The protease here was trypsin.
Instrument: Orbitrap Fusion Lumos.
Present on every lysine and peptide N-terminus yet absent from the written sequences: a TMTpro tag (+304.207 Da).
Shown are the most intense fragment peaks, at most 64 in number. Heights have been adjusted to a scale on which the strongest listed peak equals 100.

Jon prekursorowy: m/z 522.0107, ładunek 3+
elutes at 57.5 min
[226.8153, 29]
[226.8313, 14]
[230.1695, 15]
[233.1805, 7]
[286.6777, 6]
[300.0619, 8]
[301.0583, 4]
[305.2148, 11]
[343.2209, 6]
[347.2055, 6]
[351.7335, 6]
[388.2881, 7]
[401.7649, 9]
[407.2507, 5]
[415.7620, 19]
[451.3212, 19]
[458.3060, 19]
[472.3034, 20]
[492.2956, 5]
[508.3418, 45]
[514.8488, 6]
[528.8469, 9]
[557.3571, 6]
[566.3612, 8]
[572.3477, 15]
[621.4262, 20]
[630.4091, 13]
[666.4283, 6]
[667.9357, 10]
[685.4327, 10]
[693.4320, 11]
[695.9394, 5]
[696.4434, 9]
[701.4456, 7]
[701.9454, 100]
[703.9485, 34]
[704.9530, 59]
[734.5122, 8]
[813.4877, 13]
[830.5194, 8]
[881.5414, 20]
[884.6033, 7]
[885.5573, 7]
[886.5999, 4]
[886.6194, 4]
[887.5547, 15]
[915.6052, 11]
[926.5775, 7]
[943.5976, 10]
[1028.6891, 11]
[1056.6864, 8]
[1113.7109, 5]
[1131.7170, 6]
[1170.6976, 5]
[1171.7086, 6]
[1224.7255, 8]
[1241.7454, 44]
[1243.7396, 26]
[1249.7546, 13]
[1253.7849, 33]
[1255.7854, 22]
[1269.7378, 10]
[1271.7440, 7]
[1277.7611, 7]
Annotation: 451.3212: y1 +K; 508.3418: y2 +G; 621.4262: y3 +I; 734.5122: y4 +L; 351.7335: b3++ +RQL; 830.5194: b4 +Q; 415.7620: b4++; 943.5976: b5 +L; 472.3034: b5++; 1056.6864: b6 +I; 528.8469: b6++; 1113.7109: b7 +G; 557.3571: b7++; 572.3477: b2-NH3; 286.6777: b2-NH3++; 685.4327: b3-NH3; 343.2209: b3-NH3++; 813.4877: b4-NH3; 407.2507: b4-NH3++; 926.5775: b5-NH3; 915.6052: a5; 1028.6891: a6; 305.2148: intact tag
Candidates, best first:
  RQLQLIGK [0.99]
Mods: only the fixed ones | Elemental formula: C58[13C]14H128N16[15N]4O17 | Calculated mass: 1563.0117 Da